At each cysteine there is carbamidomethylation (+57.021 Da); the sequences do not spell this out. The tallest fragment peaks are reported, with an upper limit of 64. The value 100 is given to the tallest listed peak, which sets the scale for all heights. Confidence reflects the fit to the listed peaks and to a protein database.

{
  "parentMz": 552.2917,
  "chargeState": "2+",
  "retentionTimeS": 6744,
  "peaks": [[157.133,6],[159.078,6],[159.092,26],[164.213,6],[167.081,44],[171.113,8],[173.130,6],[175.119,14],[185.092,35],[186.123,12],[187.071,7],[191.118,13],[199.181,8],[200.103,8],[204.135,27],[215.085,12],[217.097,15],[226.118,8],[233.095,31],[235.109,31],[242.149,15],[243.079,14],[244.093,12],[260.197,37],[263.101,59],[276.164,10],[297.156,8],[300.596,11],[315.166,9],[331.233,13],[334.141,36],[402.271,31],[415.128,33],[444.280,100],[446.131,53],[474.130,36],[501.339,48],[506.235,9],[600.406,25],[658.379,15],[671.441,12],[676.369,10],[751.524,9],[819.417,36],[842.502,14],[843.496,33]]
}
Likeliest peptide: EMGDAVVAALK
Est. probability: 99%
Other possibilities: -
Mods: none | Calculated monoisotopic mass: 1102.5692 Da | Mass error: -0.4 ppm | Share of listed intensity explained: 30% | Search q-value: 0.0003 | Species: Pseudomonas aeruginosa | Precursor neutral mass: 1102.569 Da | Order not fixed by the main ion series: E1-M2, G3-D4, L10-K11
Identified fragments: a2 = 233.095; internal VAA = 242.149; b2-H2O = 243.079; internal GDA = 244.093; y2 = 260.197; y3 = 331.233; y4 = 402.271; b4-H2O = 415.128; y5 = 501.339; y6 = 600.406; y7 = 671.441; y9 = 843.496

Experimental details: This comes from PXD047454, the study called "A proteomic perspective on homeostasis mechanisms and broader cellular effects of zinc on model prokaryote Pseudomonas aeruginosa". The specimen is from Pseudomonas aeruginosa PAO1. Sample conditions: material: cells; medium: M9 minimal medium; time: 16 h (mid-log phase). The protease used was trypsin. The measurements were made on Q Exactive.